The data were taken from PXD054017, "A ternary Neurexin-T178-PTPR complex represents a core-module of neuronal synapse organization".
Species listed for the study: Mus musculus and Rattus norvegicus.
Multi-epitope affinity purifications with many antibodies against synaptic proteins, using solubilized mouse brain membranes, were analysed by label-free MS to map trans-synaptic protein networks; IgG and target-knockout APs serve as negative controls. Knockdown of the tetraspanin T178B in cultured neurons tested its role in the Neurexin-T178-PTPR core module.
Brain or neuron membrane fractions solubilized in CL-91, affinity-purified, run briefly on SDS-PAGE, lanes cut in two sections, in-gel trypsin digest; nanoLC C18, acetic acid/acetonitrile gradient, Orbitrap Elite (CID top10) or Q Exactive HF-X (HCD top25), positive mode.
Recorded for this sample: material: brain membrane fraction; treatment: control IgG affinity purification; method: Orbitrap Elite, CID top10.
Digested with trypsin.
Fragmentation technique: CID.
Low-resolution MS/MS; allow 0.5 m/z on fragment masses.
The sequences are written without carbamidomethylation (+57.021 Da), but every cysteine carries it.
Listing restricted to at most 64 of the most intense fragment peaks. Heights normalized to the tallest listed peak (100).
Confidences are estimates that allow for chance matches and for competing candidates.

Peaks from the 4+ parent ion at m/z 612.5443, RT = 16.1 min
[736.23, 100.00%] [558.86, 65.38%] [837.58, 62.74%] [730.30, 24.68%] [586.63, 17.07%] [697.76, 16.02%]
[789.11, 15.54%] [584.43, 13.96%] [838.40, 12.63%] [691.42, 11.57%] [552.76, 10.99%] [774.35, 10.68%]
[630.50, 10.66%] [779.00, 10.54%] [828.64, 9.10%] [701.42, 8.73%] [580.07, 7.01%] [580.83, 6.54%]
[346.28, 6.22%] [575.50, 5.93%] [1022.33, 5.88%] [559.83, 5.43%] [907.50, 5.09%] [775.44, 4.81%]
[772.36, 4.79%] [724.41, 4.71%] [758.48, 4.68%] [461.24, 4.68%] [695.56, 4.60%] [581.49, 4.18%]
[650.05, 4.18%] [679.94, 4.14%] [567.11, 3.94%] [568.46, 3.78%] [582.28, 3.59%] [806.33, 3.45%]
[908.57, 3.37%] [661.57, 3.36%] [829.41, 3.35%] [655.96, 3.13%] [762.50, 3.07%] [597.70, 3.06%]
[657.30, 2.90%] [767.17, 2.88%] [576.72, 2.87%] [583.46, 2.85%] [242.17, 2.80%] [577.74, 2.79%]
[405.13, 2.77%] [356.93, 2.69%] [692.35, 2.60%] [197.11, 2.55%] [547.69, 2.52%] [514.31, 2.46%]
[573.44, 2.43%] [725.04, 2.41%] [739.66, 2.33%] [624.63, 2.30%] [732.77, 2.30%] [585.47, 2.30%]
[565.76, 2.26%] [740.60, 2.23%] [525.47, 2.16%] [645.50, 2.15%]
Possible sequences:
1. LKDSN[Deamidated]SKPPSNKQDTDTEDAQK [55%]
2. LKDSNSKPPSN[Deamidated]KQDTDTEDAQK [30%]
3. LKDSNSKPPSNKQ[Deamidated]DTDTEDAQK [5%]
The fragments leave the site open.
From protein: Neurabin-1 (Ppp1r9a, H3BJD6) | Protein's organism: Mus musculus | Precursor neutral mass: 2446.148 Da
Fragment matches for the first candidate: 242.17 is b2; 461.24 is y4; 552.76 is y15-H2O^3; 558.86 is y15^3; 586.63 is b16^3; 630.50 is y17^3; 691.42 is y6; 692.35 is y6 iso1; 697.76 is y19^3; 701.42 is b19^3; 736.23 is y20^3; 774.35 is b7; 775.44 is b7 iso1; 779.00 is y21^3; 789.11 is y14^2; 806.33 is y7; 828.64 is y15-H2O^2; 837.58 is y15^2; 907.50 is y8; 908.57 is y8 iso1; 1022.33 is y9